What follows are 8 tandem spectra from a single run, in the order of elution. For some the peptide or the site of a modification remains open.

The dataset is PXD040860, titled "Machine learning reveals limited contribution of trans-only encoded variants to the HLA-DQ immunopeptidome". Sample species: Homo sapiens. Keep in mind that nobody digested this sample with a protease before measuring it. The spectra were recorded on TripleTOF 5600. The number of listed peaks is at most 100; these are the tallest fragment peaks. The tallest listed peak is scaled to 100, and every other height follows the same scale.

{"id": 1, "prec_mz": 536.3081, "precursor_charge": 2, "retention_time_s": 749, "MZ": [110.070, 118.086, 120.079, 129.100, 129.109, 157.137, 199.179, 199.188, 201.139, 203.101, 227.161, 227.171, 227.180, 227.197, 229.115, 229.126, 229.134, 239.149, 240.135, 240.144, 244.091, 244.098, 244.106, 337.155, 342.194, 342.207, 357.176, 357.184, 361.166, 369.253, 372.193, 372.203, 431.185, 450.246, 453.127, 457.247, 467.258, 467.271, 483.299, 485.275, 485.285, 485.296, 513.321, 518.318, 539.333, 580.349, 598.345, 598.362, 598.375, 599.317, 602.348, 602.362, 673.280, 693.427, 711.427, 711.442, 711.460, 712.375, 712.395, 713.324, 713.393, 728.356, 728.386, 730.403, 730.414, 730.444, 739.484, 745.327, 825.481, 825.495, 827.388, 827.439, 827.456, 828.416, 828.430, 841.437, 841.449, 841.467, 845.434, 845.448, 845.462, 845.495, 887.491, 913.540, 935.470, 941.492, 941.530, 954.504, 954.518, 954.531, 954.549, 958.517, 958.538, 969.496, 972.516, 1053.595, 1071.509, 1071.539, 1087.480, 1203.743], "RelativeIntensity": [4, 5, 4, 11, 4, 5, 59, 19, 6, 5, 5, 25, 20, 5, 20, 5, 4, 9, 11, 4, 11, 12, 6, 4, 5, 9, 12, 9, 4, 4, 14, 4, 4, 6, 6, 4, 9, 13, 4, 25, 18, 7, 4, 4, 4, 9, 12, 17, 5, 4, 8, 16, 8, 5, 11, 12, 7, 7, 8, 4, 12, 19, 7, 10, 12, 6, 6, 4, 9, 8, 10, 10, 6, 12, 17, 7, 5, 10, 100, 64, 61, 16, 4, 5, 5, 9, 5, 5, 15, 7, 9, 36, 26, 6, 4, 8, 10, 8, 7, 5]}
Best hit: no confident match
Observed mass: 1070.602 Da

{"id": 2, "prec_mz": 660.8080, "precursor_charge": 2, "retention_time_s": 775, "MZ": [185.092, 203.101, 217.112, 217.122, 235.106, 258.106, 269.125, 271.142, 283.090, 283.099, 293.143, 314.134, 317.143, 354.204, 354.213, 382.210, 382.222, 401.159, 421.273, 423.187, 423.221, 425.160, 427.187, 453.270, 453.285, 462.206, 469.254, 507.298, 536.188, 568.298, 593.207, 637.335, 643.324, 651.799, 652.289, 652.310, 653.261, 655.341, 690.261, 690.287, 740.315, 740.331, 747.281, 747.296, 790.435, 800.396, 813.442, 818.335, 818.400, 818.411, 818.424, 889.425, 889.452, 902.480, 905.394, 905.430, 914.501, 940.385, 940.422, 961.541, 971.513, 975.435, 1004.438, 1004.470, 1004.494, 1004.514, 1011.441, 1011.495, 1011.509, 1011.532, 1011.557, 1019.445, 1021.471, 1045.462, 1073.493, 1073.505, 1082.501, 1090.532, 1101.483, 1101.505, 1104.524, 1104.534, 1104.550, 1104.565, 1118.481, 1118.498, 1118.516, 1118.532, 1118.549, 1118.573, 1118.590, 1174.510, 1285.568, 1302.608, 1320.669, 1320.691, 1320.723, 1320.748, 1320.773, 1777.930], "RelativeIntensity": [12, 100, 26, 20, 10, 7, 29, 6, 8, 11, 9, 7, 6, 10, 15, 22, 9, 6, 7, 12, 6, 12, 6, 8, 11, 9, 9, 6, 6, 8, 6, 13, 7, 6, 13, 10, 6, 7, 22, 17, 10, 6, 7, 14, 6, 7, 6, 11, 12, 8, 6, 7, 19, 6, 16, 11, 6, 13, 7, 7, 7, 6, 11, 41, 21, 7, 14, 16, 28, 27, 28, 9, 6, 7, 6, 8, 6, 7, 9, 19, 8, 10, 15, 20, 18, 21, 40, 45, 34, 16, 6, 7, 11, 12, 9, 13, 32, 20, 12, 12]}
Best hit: VPGGGISSYADNPS
Chance of being right: 0.90
Next best: -
Share of listed intensity explained: 25% | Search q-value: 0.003 | Protein: Ectonucleoside triphosphate diphosphohydrolase 2 (ENTPD2, Q9Y5L3) | Residues: 77-90 | Observed mass: 1319.601 Da
Peak annotations: 203.101 is y2, 317.143 is y3, 568.298 is b7, 655.341 is b8, 818.400 is b9, 889.452 is b10, 1004.470 is b11, 1118.516 is b12, 185.092 is y2-H2O, 637.335 is b8-H2O, 800.396 is b9-H2O, 1101.483 is b12-NH3, 651.799 is precursor-H2O^2, 652.289 is precursor-NH3^2, 269.125 is internal-PGGG, 382.210 is internal-PGGGI

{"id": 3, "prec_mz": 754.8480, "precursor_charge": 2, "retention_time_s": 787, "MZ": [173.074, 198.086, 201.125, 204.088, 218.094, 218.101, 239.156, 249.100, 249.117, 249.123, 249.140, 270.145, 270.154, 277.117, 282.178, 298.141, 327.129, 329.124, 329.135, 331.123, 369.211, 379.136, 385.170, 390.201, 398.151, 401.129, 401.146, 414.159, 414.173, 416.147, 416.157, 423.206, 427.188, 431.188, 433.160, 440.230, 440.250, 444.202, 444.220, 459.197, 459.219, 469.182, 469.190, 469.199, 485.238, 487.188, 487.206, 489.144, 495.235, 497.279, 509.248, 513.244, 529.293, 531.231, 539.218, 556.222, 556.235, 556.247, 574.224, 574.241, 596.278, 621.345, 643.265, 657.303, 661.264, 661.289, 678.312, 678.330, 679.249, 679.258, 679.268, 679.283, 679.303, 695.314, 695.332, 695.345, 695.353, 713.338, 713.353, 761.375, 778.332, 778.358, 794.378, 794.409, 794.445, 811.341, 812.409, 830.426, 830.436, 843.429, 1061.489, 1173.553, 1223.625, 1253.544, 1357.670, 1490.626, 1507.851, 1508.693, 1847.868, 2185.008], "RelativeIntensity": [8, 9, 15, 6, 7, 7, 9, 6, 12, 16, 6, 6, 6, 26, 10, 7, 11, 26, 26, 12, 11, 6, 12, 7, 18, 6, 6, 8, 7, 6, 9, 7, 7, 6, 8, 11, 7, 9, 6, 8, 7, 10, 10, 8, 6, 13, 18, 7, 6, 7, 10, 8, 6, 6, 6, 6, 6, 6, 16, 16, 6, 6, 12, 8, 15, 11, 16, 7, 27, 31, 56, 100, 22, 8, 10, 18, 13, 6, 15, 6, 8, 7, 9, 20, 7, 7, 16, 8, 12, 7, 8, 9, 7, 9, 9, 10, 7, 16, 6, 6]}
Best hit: LSQDTVSVPCQSASS
Chance of being right: 0.85
Next best: -
Share of listed intensity explained: 13% | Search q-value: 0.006 | Protein: Cathepsin D (CTSD, P07339) | Residues: 151-165 | Observed mass: 1507.681 Da
Peak annotations: 679.268 is y7, 778.332 is y8, 201.125 is b2, 444.202 is b4, 830.426 is b8, 661.264 is y7-H2O, 427.188 is b4-NH3, 713.353 is b7-H2O, 812.409 is b8-H2O

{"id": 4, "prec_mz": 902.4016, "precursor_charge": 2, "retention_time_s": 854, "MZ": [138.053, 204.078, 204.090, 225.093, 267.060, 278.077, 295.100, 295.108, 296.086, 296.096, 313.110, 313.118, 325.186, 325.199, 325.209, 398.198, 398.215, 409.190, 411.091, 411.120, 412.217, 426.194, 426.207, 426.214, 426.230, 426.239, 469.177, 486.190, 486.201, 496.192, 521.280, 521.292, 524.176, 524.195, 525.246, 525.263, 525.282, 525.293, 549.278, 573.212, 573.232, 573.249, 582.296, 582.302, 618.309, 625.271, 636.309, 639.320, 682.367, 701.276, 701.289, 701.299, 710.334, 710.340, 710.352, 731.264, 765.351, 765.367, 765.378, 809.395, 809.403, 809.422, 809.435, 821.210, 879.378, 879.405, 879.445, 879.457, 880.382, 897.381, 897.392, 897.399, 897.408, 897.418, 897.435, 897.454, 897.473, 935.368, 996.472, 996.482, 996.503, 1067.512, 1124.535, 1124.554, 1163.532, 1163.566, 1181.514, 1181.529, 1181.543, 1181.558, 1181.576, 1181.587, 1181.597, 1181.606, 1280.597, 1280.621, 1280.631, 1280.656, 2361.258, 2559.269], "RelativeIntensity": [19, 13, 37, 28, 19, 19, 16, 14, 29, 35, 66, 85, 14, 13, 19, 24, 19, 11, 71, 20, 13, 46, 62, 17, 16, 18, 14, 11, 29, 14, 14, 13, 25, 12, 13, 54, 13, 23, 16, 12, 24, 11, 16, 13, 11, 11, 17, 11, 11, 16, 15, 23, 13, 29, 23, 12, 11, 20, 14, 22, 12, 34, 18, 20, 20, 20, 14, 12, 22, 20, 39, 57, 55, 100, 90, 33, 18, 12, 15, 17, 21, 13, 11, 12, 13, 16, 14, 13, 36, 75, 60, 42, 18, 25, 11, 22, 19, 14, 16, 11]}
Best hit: unidentified
Observed mass: 1802.789 Da

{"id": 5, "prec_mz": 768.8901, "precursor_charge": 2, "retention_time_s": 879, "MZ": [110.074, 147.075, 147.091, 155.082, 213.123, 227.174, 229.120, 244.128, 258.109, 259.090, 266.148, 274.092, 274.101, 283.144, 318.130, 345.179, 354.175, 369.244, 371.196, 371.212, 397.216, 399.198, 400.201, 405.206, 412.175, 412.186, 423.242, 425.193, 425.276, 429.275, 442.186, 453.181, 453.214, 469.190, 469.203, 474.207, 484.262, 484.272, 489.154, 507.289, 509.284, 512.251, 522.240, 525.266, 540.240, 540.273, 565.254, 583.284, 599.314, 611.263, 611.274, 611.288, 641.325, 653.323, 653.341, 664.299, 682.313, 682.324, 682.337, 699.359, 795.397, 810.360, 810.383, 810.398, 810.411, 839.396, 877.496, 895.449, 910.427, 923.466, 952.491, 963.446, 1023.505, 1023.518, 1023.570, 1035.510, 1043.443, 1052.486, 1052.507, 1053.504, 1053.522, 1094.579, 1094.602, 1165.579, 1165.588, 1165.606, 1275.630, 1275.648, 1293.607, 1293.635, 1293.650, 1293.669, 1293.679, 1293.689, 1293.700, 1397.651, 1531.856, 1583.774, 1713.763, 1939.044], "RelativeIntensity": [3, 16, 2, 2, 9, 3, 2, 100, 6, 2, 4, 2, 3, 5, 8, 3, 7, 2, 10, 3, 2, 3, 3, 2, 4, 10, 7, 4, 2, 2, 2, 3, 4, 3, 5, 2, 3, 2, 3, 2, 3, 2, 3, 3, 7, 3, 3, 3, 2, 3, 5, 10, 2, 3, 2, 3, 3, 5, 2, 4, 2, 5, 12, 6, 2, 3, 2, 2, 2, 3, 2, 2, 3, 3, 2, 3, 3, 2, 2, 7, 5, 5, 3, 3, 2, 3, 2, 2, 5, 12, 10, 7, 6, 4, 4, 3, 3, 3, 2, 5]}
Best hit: LAADLPGGAEGAAAQPQ
Chance of being right: 0.90
Next best: -
Share of listed intensity explained: 37% | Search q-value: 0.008 | Protein: Solute carrier family 38 member 10 (SLC38A10, Q9HBR0) | Residues: 937-953 | Observed mass: 1535.766 Da
Peak annotations: 147.075 is y1, 244.128 is y2, 1053.504 is y12, 371.196 is b4, 484.272 is b5, 895.449 is b10, 952.491 is b11, 1023.505 is b12, 1165.588 is b14, 1293.650 is b15, 354.175 is y3-H2O, 1275.630 is b15-H2O, 258.109 is internal-AAD, 412.186 is internal-PGGAE, 469.203 is internal-PGGAEG

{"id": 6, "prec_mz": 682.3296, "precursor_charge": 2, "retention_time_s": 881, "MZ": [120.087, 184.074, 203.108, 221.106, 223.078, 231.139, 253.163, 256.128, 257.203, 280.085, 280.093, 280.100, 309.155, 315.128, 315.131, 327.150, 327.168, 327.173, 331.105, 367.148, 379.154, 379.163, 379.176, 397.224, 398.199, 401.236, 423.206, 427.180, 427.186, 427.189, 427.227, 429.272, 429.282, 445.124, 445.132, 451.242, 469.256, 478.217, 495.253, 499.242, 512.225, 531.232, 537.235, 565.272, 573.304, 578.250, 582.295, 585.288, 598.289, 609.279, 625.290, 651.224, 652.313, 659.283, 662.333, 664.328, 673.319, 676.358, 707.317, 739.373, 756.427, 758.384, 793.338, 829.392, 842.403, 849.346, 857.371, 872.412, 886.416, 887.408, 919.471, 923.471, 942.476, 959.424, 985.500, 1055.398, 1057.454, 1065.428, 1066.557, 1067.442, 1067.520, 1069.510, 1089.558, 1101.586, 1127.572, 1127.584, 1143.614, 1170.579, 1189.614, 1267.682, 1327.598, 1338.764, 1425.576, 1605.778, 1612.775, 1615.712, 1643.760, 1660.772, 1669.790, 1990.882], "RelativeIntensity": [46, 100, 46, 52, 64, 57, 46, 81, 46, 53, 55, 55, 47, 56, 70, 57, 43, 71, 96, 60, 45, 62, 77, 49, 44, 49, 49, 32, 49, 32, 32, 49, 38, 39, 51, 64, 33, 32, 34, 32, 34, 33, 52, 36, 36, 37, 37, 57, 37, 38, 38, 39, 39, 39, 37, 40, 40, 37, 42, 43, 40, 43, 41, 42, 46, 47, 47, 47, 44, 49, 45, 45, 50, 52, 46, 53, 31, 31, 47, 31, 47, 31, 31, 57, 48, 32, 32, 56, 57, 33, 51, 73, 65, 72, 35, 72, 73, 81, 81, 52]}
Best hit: none found
Observed mass: 1362.645 Da

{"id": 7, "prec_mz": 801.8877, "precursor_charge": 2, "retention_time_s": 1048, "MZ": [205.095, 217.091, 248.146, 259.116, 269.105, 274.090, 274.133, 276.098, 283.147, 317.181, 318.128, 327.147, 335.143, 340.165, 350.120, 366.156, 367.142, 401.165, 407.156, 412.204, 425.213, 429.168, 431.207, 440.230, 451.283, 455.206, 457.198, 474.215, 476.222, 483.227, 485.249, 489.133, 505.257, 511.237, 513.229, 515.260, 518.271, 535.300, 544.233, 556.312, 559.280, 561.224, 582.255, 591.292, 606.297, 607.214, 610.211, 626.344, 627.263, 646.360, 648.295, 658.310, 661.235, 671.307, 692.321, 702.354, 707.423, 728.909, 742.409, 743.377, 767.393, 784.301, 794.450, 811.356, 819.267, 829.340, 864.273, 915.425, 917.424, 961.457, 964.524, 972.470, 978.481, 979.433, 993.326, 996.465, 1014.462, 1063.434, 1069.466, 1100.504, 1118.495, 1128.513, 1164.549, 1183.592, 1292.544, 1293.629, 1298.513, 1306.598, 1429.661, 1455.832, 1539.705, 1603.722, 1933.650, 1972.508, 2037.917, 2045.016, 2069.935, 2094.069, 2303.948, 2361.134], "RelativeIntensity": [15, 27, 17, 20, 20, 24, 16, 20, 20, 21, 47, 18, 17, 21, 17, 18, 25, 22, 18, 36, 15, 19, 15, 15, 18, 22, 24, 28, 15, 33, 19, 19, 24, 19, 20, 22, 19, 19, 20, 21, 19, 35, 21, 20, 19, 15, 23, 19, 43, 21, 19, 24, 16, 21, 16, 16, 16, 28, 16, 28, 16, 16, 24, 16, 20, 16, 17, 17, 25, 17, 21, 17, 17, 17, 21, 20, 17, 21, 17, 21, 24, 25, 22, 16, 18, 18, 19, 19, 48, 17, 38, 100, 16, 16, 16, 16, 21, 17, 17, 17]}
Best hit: no peptide assigned
Observed mass: 1601.761 Da

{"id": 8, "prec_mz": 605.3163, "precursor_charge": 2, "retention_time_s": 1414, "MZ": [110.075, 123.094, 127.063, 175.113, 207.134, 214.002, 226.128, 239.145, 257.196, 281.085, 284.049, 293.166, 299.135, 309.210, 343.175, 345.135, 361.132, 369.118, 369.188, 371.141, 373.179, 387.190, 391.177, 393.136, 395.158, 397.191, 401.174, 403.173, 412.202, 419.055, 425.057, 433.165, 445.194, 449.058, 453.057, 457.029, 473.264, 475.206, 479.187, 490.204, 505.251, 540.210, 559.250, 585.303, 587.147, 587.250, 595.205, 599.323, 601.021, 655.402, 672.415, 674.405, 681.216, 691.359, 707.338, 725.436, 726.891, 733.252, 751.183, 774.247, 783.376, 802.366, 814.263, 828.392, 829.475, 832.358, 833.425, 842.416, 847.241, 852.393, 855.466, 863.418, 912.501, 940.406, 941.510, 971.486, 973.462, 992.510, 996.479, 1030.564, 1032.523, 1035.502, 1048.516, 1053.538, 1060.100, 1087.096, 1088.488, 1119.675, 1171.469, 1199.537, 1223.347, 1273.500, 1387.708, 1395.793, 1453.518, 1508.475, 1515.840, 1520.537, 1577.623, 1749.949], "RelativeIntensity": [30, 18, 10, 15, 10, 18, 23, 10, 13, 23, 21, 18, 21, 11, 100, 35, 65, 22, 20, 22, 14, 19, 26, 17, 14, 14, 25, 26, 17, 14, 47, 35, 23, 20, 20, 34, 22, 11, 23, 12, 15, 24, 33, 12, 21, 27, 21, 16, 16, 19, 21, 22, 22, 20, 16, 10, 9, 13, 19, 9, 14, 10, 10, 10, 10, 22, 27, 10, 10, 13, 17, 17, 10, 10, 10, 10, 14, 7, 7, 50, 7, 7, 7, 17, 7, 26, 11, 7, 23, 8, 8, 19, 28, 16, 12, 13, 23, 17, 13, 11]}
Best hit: unassigned
Observed mass: 1208.618 Da